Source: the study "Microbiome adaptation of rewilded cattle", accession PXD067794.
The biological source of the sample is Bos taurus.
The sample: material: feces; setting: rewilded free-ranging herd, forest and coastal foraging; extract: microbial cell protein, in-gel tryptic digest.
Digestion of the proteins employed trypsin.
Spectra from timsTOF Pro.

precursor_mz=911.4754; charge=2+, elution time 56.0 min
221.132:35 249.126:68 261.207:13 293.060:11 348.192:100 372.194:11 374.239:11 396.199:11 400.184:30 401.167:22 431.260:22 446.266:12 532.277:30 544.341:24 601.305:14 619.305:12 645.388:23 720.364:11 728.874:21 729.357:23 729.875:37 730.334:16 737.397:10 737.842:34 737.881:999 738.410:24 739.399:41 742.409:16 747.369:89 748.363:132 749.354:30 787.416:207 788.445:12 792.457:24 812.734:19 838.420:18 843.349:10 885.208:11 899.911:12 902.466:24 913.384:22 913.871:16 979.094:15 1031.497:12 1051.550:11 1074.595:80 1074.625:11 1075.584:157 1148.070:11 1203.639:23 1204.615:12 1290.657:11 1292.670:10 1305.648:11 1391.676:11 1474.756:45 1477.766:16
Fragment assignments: 374.24 y3+, 431.26 y4+, 544.34 y5+, 645.39 y6+, 792.46 y7+, 1075.58 y10+, 1203.64 y11+, 1290.66 y12+, 1474.76 y14+, 737.88 y14++, 787.42 y15++, 249.13 b2+, 348.19 b3+, 532.28 b5+, 619.31 b6+, 747.37 b7+, 1391.68 b13+, 728.87 y14-H2O++, 601.31 b6-H2O+, 729.36 b7-H2O+, 730.33 b7-NH3+, 221.13 a2+, 902.47 prec-H2O++, 400.18 int PSSQ
Assignment: TFVPSSQPGQ[+0.9840]FTLGNIK - 95%
Modifications: deamidation on Q10 | Chemical formula: C83H128N20O26 | Theoretical neutral mass: 1820.9309 Da | Precursor mass error: +3.0 ppm | Source protein: Lipocalin 2 (LCN2, E1B6Z6) | Position in protein: 119-135 | Neutral mass: 1820.936 Da | Order not fixed by the main ion series: T1-F2, P4-S5, P8-Q10, N15-K17